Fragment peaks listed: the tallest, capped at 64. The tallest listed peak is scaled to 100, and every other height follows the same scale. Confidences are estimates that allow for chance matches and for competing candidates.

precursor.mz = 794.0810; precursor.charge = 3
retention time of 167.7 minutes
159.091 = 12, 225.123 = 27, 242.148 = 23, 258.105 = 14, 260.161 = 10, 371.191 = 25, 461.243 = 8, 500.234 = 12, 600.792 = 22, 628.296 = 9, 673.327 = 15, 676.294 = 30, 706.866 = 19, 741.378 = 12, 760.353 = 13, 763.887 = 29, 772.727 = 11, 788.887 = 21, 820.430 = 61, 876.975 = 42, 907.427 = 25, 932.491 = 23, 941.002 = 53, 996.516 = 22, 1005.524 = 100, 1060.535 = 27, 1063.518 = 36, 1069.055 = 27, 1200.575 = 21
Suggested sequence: (ac)-SLQEQLLNVIHGVFSPDNATR (high)
PTMs: acetylation on the N-terminus; Elemental formula: C104H166N30O34; Theoretical neutral mass: 2379.2183 Da; Precursor mass error: +1.2 ppm; Precursor neutral mass: 2379.221 Da; Order not shown by the fragments: S1-Q3, V9-I10, G12-V13, P16-D17, N18-R21
Annotation: 225.123: b2-H2O, 242.148: int(LQ), 371.191: b3, 461.243: y4, 500.234: b4, 600.792: y11^2+, 628.296: b5, 673.327: y6, 706.866: y13^2+, 741.378: b6, 760.353: y7, 763.887: y14^2+, 820.430: y15^2+, 876.975: y16^2+, 907.427: y8, 932.491: y17-NH3^2+, 941.002: y17^2+, 996.516: y18-H2O^2+, 1005.524: y18^2+, 1060.535: y19-H2O^2+, 1063.518: y10, 1200.575: y11

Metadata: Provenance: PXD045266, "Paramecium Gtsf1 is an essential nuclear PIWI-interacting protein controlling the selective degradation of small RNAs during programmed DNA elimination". The specimen is from Paramecium triaurelia. Sample conditions: strain: 51; material: whole cells; time: about 1.5 h before onset of autogamy; extract: anti-FLAG immunoprecipitation. The digest was prepared with trypsin. MS used: LTQ Orbitrap Elite.